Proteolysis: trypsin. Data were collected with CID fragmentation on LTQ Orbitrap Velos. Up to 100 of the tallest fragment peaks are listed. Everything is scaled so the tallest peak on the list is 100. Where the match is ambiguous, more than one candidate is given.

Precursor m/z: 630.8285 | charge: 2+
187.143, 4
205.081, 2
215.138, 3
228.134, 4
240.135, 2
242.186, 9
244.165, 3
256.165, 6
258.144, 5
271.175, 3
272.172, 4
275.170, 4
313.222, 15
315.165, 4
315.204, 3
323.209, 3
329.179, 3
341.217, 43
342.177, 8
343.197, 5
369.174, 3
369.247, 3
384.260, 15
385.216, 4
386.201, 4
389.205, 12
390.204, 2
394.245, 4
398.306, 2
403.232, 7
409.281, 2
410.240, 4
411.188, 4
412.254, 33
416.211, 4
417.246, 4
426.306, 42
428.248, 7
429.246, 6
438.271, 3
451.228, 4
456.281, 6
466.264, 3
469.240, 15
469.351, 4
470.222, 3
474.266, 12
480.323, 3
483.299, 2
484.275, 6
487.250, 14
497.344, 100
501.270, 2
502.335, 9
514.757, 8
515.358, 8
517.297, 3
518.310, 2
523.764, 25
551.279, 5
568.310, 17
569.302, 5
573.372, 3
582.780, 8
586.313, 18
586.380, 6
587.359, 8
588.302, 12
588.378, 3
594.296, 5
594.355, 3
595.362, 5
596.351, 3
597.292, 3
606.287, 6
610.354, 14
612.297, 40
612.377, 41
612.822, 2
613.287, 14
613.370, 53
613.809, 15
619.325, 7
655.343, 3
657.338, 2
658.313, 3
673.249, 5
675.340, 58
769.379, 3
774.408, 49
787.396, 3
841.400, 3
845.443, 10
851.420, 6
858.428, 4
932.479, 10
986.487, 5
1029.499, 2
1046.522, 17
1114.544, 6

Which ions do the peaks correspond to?
275.170  y(2)
403.232  y(3)
474.266  y(4)
588.302  y(5)
675.340  y(6)
774.408  y(7)
845.443  y(8)
932.479  y(9)
1046.522  y(10)
523.764  y(10)(2+)
215.138  b(2)
329.179  b(3)
416.211  b(4)
487.250  b(5)
586.313  b(6)
787.396  b(8)
858.428  b(9)
986.487  b(10)
1114.544  b(11)
258.144  y(2)-NH3
385.216  y(3)-H2O
386.201  y(3)-NH3
658.313  y(6)-NH3
1029.499  y(10)-NH3
514.757  y(10)-H2O(2+)
469.240  b(5)-H2O
470.222  b(5)-NH3
568.310  b(6)-H2O
655.343  b(7)-H2O
769.379  b(8)-H2O
841.400  b(9)-NH3
187.143  a(2)
315.165  LNS internal

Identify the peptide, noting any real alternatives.
TLNSAVSNAQQK, probability 99%

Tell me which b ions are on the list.
b2, b3, b4, b5, b6, b8, b9, b10 and b11.